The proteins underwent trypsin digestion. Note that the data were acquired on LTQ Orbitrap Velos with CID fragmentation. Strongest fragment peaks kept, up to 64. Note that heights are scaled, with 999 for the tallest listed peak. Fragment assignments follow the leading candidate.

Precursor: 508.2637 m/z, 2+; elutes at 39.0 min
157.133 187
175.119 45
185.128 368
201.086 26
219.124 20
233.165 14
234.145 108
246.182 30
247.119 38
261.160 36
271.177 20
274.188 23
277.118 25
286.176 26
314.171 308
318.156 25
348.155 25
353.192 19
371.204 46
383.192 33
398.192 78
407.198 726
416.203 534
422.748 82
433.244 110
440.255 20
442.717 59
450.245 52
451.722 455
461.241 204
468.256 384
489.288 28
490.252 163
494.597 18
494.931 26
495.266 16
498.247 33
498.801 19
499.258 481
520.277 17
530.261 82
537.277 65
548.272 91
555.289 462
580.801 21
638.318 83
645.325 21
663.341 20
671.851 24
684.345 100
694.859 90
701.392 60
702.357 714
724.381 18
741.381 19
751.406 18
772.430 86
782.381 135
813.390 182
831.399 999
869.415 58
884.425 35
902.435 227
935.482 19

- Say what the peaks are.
  234.145 = y2 +SK; 371.204 = y3 +H; 468.256 = y4 +P; 555.289 = y5 +S; 702.357 = y6 +F; 831.399 = y7 +E; 416.203 = y7²⁺; 902.435 = y8 +A; 451.722 = y8²⁺; 185.128 = b2 +IA; 314.171 = b3 +E; 461.241 = b4 +F; 548.272 = b5 +S; 645.325 = b6 +P; 782.381 = b7 +H; 869.415 = b8 +S; 353.192 = y3-H2O; 450.245 = y4-H2O; 537.277 = y5-H2O; 684.345 = y6-H2O; 813.390 = y7-H2O; 407.198 = y7-H2O²⁺; 884.425 = y8-H2O; 442.717 = y8-H2O²⁺; 530.261 = b5-H2O; 157.133 = a2; 286.176 = a3; 433.244 = a4; 520.277 = a5; 499.258 = precursor-H2O²⁺; 201.086 = int AE; 277.118 = int EF; 348.155 = int AEF

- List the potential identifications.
  IAEFSPHSK [99%]

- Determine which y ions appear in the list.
  y2, y3, y4, y5, y6, y7 and y8.

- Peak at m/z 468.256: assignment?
  The peak at m/z 468.256 is assigned to y4, which represents the last 4 residues (PHSK), charge 1+.